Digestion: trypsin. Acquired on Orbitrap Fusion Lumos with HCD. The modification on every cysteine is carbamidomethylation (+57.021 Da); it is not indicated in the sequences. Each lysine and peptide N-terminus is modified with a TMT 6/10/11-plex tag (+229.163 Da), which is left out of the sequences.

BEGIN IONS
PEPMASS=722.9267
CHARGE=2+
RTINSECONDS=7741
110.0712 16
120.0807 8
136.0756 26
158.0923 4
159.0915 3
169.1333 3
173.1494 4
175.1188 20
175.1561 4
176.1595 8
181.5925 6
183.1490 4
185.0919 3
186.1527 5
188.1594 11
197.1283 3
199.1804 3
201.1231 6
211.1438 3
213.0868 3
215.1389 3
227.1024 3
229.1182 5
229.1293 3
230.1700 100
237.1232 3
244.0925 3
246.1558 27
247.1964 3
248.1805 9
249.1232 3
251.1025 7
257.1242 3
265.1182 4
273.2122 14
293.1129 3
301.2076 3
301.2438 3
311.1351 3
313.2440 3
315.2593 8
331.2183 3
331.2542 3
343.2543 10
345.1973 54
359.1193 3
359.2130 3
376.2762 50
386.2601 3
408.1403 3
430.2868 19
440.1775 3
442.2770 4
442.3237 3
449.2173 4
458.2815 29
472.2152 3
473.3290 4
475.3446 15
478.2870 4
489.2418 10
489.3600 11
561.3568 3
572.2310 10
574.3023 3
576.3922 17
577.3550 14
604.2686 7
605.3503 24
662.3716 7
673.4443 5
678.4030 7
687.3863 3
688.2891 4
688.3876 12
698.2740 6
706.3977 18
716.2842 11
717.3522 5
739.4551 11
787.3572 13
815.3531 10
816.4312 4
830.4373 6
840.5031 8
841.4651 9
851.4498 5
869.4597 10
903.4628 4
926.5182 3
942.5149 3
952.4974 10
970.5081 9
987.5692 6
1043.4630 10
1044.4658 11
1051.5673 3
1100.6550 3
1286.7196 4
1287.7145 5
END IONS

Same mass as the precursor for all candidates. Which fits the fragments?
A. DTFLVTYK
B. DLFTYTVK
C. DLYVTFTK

Candidate B. b and y ions matched in the spectrum: 5 for A, 13 for B and 5 for C.

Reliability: near certain
Fragment assignments:
- imm(F), 120.0807
- imm(Y), 136.0756
- whole tag, 230.1700
- b1, 345.1973
- y1, 376.2762
- a2, 430.2868
- b2, 458.2815
- y2, 475.3446
- y3, 576.3922
- a3, 577.3550
- b3, 605.3503
- a4, 678.4030
- b4-H2O, 688.3876
- b4, 706.3977
- y4, 739.4551
- y5, 840.5031
- a5, 841.4651
- b5-H2O, 851.4498
- b5, 869.4597
- a6, 942.5149
- b6-H2O, 952.4974
- b6, 970.5081
- y6, 987.5692
- b7-H2O, 1051.5673
- y7, 1100.6550